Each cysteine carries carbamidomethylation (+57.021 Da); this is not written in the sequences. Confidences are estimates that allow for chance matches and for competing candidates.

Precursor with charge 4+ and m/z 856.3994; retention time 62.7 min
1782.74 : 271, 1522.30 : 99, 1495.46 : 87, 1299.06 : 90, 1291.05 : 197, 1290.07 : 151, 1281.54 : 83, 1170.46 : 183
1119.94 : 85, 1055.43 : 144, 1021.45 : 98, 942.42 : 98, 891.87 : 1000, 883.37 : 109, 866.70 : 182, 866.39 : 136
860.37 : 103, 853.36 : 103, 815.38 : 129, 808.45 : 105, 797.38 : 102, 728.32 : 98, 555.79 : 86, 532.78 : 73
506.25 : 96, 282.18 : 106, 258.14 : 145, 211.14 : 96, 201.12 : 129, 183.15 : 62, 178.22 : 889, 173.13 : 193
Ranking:
- TVGTPIASVPGSTNTGTVPGSEK[GG]DSDSMETEEK - 90%
PTMs: a diglycine remnant of ubiquitin on K23
Theoretical neutral mass: 3421.5679 Da
Share of listed intensity explained: 56%
Bond coverage: 8 of 32
Protein's organism: Homo sapiens
Measured neutral mass: 3421.568 Da
Labelled peaks:
891.87,y(15)^2
1782.74,y(15)
173.13,a(2)
1170.46,y(10)
1290.07,y(24)-18^2
258.14,b(3)
1055.43,y(9)
866.39,y(24)^3
201.12,b(2)
883.37,y(15)-17^2
282.18,int PIA
808.45,b(9)-18
853.36,y(7)
211.14,int PI
506.25,y(4)
1299.06,y(24)^2
183.15,int PI-28

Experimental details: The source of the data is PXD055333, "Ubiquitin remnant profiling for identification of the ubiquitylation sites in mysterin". Organism: Homo sapiens. Conditions of this sample: strain: HEK293T; material: cells; genotype: mysterin ATPase mutant (K2426A/K2775A) overexpression; extract: K-ε-GG ubiquitin remnant peptide enrichment. The peptides result from digestion with trypsin. Acquisition details: instrument Orbitrap Fusion Lumos, fragmentation HCD.